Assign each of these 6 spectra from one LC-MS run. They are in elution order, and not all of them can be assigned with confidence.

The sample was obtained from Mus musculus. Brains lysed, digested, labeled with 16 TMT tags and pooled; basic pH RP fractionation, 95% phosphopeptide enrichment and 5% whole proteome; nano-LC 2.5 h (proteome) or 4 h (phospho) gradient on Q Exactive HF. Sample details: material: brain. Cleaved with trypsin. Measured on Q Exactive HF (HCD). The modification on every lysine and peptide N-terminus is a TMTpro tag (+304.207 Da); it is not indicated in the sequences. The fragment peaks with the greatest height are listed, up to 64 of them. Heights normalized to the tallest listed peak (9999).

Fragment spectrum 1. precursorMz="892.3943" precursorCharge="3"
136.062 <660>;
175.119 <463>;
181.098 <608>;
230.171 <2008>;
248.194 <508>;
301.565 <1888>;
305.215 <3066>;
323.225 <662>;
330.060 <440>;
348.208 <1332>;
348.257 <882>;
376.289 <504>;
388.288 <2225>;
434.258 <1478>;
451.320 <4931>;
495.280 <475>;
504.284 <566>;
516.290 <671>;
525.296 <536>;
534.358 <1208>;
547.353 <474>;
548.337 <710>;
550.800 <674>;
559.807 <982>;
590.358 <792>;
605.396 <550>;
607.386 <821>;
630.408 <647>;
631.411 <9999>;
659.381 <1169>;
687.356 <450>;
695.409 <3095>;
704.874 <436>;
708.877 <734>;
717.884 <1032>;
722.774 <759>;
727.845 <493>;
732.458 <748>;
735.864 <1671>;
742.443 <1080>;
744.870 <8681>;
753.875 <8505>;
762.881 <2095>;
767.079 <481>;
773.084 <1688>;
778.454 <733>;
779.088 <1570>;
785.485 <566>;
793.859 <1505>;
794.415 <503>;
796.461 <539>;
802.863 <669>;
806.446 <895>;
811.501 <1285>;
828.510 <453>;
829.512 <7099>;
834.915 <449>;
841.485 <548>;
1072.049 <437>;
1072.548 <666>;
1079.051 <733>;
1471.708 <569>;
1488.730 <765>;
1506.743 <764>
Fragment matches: 451.32 y1 +K, 695.41 y3 +PM[+15.9949], 348.21 y3²⁺, 434.26 b1 +E, 590.36 b2 +R, 534.36 y2-CH4SO, 631.41 y3-CH4SO, 778.45 y4-H3PO4, 659.38 b3-H2O, 806.45 b4-H2O, 525.30 b6-H3PO4²⁺, 802.86 b10-H3PO4²⁺, 305.22 cleaved tag
Best hit: ERSFS[+79.9663]RSWS[+79.9663]DPT[+79.9663]PM[+15.9949]K - outside chance, 30%; alternatively ERS[+79.9663]FSRSWS[+79.9663]DPT[+79.9663]PM[+15.9949]K - outside chance, 25%; alternatively ERS[+79.9663]FSRS[+79.9663]WSDPT[+79.9663]PM[+15.9949]K - outside chance, 15%; alternatively ERSFS[+79.9663]RS[+79.9663]WSDPT[+79.9663]PM[+15.9949]K - outside chance, 15%

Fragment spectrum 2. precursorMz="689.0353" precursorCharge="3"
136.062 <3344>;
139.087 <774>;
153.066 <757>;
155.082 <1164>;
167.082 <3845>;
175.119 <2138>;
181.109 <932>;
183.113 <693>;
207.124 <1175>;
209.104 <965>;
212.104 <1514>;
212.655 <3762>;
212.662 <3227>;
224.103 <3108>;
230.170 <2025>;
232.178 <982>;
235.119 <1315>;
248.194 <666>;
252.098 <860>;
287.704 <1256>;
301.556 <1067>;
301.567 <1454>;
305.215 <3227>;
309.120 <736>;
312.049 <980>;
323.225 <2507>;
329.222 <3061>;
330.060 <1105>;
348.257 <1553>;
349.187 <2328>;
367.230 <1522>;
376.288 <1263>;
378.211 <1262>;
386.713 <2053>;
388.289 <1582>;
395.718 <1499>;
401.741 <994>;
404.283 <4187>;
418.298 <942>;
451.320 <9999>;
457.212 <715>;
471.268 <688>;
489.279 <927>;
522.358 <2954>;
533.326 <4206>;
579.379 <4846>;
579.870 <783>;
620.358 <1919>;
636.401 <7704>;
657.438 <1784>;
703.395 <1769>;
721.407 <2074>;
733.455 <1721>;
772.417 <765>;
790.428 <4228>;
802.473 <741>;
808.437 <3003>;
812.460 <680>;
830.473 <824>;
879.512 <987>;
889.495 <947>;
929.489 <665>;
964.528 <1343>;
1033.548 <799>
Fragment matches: 451.32 y1 +K, 522.36 y2 +A, 579.38 y3 +G, 636.40 y4 +G, 733.46 y5 +P, 367.23 y5²⁺, 404.28 b1 +V, 533.33 b2 +E, 620.36 b3 +S, 721.41 b4 +T, 808.44 b5 +S, 964.53 b7 +VG, 802.47 y6-H3PO4, 401.74 y6-H3PO4²⁺, 703.40 b4-H2O, 790.43 b5-H2O, 889.50 b6-H2O, 1033.55 b8-H2O, 376.29 a1, 155.08 internal-PG, 212.10 internal-PGG, 305.22 cleaved tag
Best hit: VESTSVGSIS[+79.9663]PGGAK selected as M+1 - probable, 95%
PTMs: phosphorylation on S10; Calculated monoisotopic mass: 2063.0797 Da; Stretches of unproven order: V6-G7, S8-S10

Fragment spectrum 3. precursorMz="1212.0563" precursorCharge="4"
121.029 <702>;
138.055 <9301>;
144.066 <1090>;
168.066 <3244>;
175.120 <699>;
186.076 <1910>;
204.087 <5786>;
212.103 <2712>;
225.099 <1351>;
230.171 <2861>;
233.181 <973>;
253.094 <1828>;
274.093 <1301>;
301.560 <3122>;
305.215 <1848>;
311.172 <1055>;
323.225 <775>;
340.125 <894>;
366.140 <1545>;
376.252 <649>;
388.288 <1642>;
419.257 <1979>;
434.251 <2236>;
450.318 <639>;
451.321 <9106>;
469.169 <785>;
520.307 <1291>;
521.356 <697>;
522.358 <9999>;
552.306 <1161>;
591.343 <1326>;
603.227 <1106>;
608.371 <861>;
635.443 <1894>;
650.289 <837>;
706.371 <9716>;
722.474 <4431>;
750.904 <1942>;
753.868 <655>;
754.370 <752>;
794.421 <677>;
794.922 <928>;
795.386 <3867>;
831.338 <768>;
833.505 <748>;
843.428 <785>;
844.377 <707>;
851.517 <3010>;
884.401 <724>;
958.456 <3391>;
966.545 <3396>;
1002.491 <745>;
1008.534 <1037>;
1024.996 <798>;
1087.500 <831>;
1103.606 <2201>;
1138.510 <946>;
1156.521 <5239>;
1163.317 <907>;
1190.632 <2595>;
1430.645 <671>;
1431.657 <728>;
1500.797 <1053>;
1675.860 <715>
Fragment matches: 451.32 y1 +K, 522.36 y2 +A, 635.44 y3 +I, 722.47 y4 +S, 851.52 y5 +E, 966.55 y6 +D, 1103.61 y7 +H, 552.31 y7²⁺, 1190.63 y8 +S, 1500.80 y11 +PNV, 750.90 y11²⁺, 794.42 y12²⁺ +S, 1008.53 y16²⁺, 419.26 b1 +N, 520.31 b2 +T, 591.34 b3 +A, 706.37 b4 +D, 843.43 b5 +H, 958.46 b6 +D, 1087.50 b7 +E, 833.51 y5-H2O, 1156.52 b8-H3PO4, 753.87 b11-H3PO4²⁺, 844.38 b12-H3PO4²⁺, 212.10 internal-PN, 225.10 internal-SH, 253.09 internal-DH, 311.17 internal-PNV, 340.13 internal-SHD, 469.17 internal-SHDE, 603.23 internal-PSSESD, 650.29 internal-PNVSHD, 305.22 cleaved tag, 754.37 b11-H3PO4²⁺ M+1, 794.92 y12²⁺ M+1
Best hit: NTADHDES[+79.9663]PPRT[+79.9663]PTGNAPSSESDIDISSPNVSHDESIAK selected as M+2 - favoured, 80%; alternatively NTADHDES[+79.9663]PPRTPTGNAPSSES[+79.9663]DIDISSPNVSHDESIAK selected as M+2 - outside chance, 5%

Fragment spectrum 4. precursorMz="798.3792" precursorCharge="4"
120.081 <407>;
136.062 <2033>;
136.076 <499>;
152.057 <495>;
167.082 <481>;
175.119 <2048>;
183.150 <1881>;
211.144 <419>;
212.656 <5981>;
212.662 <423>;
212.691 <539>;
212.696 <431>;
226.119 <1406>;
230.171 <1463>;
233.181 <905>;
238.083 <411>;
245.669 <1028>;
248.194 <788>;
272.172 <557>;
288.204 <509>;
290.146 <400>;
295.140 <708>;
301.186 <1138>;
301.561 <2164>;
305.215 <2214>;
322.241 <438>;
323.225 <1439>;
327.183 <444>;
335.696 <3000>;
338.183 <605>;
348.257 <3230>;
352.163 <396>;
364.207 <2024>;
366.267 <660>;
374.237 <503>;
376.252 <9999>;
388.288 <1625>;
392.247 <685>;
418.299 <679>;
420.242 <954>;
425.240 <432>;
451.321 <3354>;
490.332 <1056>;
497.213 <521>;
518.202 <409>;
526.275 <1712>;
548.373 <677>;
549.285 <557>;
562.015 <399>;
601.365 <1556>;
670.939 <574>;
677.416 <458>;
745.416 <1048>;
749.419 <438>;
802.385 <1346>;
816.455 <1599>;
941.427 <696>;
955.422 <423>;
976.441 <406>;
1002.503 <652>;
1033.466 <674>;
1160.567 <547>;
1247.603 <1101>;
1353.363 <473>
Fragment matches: 175.12 y1 +R, 290.15 y2 +D, 526.28 y4 +HV, 802.39 y6 +FE, 1002.50 y8 +SI, 1160.57 y10 +SA, 1247.60 y11 +S, 376.25 b1 +A, 601.37 b3 +PQ, 745.42 b5 +SG, 816.46 b6 +A, 941.43 y17-H3PO4²⁺, 1033.47 y19-H3PO4²⁺, 348.26 a1, 226.12 internal-GAP, 352.16 internal-HVD, 120.08 imm(F), 305.22 cleaved tag
Best hit: APQSGAPLPSS[+79.9663]GNEQHSSASIFEHVDR selected as M+1 - favoured, 75%; alternatively APQSGAPLPS[+79.9663]SGNEQHSSASIFEHVDR selected as M+1 - outside chance, 15%; alternatively APQSGAPLPSSGNEQHS[+79.9663]SASIFEHVDR selected as M+1 - outside chance, 5%

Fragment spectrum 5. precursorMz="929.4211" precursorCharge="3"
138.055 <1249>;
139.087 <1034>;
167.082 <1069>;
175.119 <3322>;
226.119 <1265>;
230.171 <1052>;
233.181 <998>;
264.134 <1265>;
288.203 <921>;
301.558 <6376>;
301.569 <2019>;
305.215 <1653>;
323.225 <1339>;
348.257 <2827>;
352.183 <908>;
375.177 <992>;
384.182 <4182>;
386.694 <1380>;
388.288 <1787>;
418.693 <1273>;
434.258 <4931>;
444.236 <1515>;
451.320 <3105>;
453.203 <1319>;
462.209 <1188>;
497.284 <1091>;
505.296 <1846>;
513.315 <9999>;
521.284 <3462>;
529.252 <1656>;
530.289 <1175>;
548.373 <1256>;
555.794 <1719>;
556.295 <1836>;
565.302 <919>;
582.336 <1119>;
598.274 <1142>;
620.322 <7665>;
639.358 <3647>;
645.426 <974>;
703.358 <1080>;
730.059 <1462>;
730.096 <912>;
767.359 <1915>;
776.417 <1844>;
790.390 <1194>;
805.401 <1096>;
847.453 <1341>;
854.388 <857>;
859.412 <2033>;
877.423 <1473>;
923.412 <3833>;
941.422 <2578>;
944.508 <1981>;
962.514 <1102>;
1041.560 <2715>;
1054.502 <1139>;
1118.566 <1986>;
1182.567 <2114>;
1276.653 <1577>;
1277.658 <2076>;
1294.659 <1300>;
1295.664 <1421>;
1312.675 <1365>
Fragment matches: 175.12 y1 +R, 288.20 y2 +L, 513.32 y4 +PQ, 434.26 b1 +E, 505.30 b2 +A, 620.32 b3 +D, 767.36 b4 +M[+15.9949], 854.39 b5 +S, 941.42 b6 +S, 1054.50 b7 +I, 1182.57 b8 +Q, 582.34 y5-H3PO4, 639.36 y6-H3PO4, 776.42 y7-H3PO4, 847.45 y8-H3PO4, 944.51 y9-H3PO4, 1041.56 y10-H3PO4, 521.28 y10-H3PO4²⁺, 703.36 b4-CH4SO, 790.39 b5-CH4SO, 877.42 b6-CH4SO, 1118.57 b8-CH4SO, 923.41 p-NH3³⁺, 226.12 internal-PQ, 305.22 cleaved tag
Best hit: EADM[+15.9949]SSIQIPSS[+79.9663]PPAHGS[+79.9663]PQLR selected as M+1 - favoured, 80%; alternatively EADM[+15.9949]SSIQIPS[+79.9663]SPPAHGS[+79.9663]PQLR selected as M+1 - outside chance, 10%

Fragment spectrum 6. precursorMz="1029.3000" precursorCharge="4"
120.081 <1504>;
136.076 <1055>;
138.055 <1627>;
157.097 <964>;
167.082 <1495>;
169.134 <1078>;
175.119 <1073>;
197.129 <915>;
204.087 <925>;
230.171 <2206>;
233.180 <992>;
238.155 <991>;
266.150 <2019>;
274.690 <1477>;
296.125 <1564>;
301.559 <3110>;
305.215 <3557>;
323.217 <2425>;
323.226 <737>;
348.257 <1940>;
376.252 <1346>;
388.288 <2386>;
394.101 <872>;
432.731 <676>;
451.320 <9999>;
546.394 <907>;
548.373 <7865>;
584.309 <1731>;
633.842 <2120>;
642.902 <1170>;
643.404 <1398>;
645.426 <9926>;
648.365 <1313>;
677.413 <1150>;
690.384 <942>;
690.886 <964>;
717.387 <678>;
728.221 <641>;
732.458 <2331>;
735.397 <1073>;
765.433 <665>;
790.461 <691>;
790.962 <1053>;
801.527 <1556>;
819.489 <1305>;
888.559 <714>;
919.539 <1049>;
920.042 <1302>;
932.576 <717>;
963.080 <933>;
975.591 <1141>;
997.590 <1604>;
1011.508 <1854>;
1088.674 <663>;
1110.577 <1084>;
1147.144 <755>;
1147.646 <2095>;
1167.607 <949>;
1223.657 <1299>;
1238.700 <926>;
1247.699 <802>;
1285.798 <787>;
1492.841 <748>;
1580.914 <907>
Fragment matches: 175.12 y1 +R, 801.53 y4 +PPK, 888.56 y5 +S, 975.59 y6 +S, 1088.67 y7 +L, 642.90 y9²⁺ +PV, 376.25 b1 +A, 648.37 b4 +SGQ, 735.40 b5 +S, 1011.51 b7 +FE, 1110.58 b8 +V, 1223.66 b9 +I, 677.41 y10-H3PO4²⁺, 790.46 y12-H3PO4²⁺, 717.39 b5-H2O, 919.54 b12-H3PO4²⁺, 348.26 a1, 120.08 imm(F), 305.22 cleaved tag, 643.40 y9²⁺ M+1, 790.96 y12-H3PO4²⁺ M+1, 920.04 b12-H3PO4²⁺ M+1
Best hit: ASGQSFEVILKS[+79.9663]PSDLSPES[+79.9663]PVLSSPPKR selected as M+2 - favoured, 75%; alternatively ASGQSFEVILKSPSDLS[+79.9663]PES[+79.9663]PVLSSPPKR selected as M+2 - outside chance, 20%